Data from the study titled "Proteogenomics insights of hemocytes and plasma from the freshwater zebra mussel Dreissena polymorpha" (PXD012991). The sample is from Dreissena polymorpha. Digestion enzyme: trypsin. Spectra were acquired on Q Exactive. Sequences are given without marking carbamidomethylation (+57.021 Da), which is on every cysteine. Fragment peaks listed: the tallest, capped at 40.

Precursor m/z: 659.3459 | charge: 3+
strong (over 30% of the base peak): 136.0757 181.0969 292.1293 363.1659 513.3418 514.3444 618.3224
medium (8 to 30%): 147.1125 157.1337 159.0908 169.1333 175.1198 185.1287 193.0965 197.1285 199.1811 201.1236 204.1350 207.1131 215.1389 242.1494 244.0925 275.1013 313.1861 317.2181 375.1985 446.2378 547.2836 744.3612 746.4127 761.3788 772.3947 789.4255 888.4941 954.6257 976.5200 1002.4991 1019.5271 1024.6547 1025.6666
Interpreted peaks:
ion	m/z
y1 +K	147.1125
y2 +G	204.1350
y5 +GGG	375.1985
y6 +A	446.2378
y7 +T	547.2836
y8 +A	618.3224
y9 +K[Carbamyl]	789.4255
y10 +V	888.4941
y11 +M	1019.5271
b2 +LA	185.1287
b7	761.3788
y9-NH3	772.3947
y11-NH3	1002.4991
b7-NH3	744.3612
a2	157.1337
int. PV-CO	169.1333
int. PV	197.1285
int. NE	244.0925
Imm-Y	136.0757
Call: LANEIGYPVMVK[Carbamyl]ATAGGGGK
Confidence: 0.90
Monoisotopic mass: 1975.0197 Da
Precursor mass error: -1.9 ppm
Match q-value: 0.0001
Protein's organism: Dreissena polymorpha
Neutral mass: 1975.016 Da